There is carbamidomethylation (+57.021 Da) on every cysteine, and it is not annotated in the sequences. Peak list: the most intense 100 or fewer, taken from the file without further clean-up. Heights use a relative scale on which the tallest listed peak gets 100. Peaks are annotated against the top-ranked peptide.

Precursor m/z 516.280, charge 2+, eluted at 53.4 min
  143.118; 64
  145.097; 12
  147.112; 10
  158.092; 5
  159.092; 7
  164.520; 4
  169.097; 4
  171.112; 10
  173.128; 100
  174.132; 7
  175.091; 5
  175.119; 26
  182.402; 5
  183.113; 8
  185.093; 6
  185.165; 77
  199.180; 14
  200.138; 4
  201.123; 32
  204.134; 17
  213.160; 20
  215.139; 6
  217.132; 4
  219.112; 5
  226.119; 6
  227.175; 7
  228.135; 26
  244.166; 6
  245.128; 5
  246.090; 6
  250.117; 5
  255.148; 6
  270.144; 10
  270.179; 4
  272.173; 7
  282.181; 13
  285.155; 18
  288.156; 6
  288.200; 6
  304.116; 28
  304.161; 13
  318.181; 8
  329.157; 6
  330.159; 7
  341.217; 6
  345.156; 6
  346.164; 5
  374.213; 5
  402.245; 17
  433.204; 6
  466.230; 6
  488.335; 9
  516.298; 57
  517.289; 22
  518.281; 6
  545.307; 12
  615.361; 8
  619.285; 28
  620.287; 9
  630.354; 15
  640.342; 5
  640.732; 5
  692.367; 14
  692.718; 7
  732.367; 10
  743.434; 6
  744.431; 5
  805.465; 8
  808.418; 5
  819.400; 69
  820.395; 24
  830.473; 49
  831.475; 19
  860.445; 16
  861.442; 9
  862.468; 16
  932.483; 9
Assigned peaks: y1 at 175.12; y2 at 304.16; y3 at 433.20; y4 at 619.29; y5 at 732.37; y6 at 819.40; y7 at 932.48; b2 at 213.16; y1-NH3 at 158.09; b3-H2O at 282.18; a2 at 185.17; immonium W at 159.09; y4 iso1 at 620.29
Likeliest peptide: VLSIWEER
Conf.: very high, 99%
Share of listed intensity explained: 26% | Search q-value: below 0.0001 | Source protein: Regulation of nuclear pre-mRNA domain-containing protein 1A (RPRD1A, Q0P5J9) | Location: 107-114 | Protein's organism: Bos taurus | Residues the ladder does not order: none
Looks chimeric with: TVSLLDGGLR, charge 2, m/z 515.80; its peaks: b2 at 201.12; b3 at 288.16; y4 at 402.25; y6 at 630.35; y8 at 830.47

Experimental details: Taxonomy: Bos taurus. Frozen pituitary tissue was bead-homogenised and the protein extracted, then digested with the PreOmics iST kit. Label-free LC-MS/MS used an M-Class UPLC coupled to a Q Exactive HF-X in random order. Proteins were quantified with MaxQuant. Experimental condition: material: anterior pituitary; time: 21 weeks of age. Protease: trypsin. For these spectra the fragmentation method was HCD.